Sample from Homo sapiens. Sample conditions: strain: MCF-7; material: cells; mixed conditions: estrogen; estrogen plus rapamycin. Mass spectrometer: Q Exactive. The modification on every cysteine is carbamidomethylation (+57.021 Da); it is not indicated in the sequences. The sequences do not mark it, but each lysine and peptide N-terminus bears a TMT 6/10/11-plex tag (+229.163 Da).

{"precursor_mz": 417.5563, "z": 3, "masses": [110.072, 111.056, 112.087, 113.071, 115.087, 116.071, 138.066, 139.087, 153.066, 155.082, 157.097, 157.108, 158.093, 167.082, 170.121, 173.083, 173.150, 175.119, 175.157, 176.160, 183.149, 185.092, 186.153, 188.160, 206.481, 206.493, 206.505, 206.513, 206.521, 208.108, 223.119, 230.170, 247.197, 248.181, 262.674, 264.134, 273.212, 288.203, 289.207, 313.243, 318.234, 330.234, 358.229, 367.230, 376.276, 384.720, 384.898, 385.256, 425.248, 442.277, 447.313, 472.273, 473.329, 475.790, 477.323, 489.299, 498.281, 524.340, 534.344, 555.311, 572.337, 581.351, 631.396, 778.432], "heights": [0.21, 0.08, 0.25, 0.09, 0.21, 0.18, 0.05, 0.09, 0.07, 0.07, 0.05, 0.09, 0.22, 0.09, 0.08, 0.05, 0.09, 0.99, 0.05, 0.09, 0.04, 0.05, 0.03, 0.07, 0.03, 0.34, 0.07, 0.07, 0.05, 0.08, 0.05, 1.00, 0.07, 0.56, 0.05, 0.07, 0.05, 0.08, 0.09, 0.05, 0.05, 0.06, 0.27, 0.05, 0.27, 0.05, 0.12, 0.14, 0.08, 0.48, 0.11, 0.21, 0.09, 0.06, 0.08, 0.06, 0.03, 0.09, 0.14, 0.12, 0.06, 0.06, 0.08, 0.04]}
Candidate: QNT(ph)RGPLR, 99%
Precursor error: -2.0 ppm
Intensity explained: 48%
Neutral mass: 1249.647 Da
Order taken from the database: T3-R4
Fragment annotation:
- 175.12: y1
- 288.20: y2
- 385.26: y3
- 442.28: y4
- 358.23: b1
- 472.27: b2
- 157.11: y1-H2O
- 158.09: y1-NH3
- 425.25: y4-NH3
- 581.35: y5-NH3
- 555.31: b3-H3PO4
- 384.72: b5-H3PO4^2
- 330.23: a1
- 384.90: parent-H3PO4^3
- 112.09: imm R-NH3
- 230.17: whole tag